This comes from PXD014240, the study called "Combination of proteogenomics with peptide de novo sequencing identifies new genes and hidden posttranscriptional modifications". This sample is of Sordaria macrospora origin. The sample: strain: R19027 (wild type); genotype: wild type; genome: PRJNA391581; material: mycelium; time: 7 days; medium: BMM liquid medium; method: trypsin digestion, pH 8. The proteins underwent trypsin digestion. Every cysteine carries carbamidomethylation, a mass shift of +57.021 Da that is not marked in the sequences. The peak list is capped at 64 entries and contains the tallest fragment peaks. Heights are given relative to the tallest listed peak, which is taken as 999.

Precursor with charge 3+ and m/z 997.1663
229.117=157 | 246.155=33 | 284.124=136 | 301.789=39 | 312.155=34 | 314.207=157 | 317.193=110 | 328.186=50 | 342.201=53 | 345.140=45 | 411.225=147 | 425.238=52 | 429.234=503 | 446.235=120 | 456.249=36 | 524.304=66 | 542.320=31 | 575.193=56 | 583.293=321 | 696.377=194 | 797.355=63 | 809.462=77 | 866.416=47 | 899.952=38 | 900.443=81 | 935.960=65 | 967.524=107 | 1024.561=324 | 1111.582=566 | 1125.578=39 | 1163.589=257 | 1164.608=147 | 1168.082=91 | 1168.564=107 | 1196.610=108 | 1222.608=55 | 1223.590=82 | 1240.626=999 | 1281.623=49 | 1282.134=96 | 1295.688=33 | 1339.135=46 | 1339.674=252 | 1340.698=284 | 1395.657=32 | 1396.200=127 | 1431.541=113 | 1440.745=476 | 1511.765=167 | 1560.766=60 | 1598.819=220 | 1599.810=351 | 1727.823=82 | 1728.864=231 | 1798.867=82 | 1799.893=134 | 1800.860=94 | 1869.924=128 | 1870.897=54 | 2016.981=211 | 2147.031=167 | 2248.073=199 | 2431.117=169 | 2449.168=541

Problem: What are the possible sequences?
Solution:
  TVLDINSTEFAAESATVESGGTLLHEAAR, probability 99%

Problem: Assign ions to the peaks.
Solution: 229.12 int. LD, 246.16 y2, 314.21 b3, 317.19 y3, 328.19 int. VLD, 342.20 int. LDI, 411.23 b4-H2O, 429.23 b4, 446.24 y4, 524.30 b5-H2O, 542.32 b5, 583.29 y5, 696.38 y6, 809.46 y7, 899.95 y18(2+), 967.52 y9, 1024.56 y10, 1111.58 y11, 1222.61 y12-H2O, 1223.59 y12-NH3, 1240.63 y12, 1339.67 y13, 1440.75 y14, 1511.77 y15, 1598.82 y16, 1599.81 y16 M+1, 1727.82 y17, 1798.87 y18, 1869.92 y19, 2016.98 y20, 2431.12 y24-NH3

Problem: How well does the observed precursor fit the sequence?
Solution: A theoretical m/z of 997.1632 puts the error at +3.2 ppm.

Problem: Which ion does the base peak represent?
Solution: That's y12 at m/z 1240.626, in other words the last 12 residues (ESGGTLLHEAAR), charge 1+.